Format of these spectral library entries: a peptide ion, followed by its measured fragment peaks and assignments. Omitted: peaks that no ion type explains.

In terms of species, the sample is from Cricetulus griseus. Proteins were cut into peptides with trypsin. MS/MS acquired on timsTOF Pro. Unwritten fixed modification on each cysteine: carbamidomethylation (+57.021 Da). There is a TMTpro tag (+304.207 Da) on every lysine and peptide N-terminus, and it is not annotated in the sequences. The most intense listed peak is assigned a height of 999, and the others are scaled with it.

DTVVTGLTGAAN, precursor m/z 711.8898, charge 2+
- x=141.065 y=83 "TG-H2O internal"
- x=159.078 y=529 "TG internal"
- x=171.111 y=67 "GL internal"
- x=187.074 y=161 "y2-NH3"
- x=204.099 y=35 "y2"
- x=420.238 y=79 "b1"
- x=433.208 y=27 "y5"
- x=521.289 y=258 "b2"
- x=592.365 y=73 "a3"
- x=620.356 y=899 "b3"
- x=691.432 y=74 "a4"
- x=701.415 y=30 "b4-H2O"
- x=719.424 y=955 "b4"
- x=802.474 y=202 "b5-H2O"
- x=820.475 y=392 "b5"
- x=859.489 y=467 "b6-H2O"
- x=877.494 y=999 "b6"
- x=962.589 y=54 "a7"
- x=990.581 y=182 "b7"
- x=1073.609 y=71 "b8-H2O"
- x=1091.624 y=128 "b8"
- x=1130.644 y=149 "b9-H2O"
- x=1148.648 y=108 "b9"
Match confidence: 0.99